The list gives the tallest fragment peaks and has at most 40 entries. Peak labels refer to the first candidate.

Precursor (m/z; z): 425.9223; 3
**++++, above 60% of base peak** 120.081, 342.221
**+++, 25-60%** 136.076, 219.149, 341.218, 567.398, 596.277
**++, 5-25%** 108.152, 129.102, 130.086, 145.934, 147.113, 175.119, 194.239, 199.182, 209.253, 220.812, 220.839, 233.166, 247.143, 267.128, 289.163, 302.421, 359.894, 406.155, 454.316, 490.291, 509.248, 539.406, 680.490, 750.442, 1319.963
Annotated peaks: 175.119 [y1+ +R] | 289.163 [y3+ +GG] | 509.248 [y5+ +GY] | 596.277 [y6+ +S] | 454.316 [b4+] | 567.398 [b5+ +L] | 680.490 [b6+ +I] | 219.149 [b4-NH3++] | 539.406 [a5+] | 136.076 [Y immonium]
Best hit: RLIALISGYGGR
Confidence: confident
PTMs: none
Elemental formula: C57H98N18O15
Error: -0.7 ppm
Matched intensity: 37%
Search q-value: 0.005
Precursor neutral mass: 1274.745 Da

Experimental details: The protease here was trypsin. Which instrument? Orbitrap Fusion. The software merged each recognised isotope cluster into one peak at charge 1.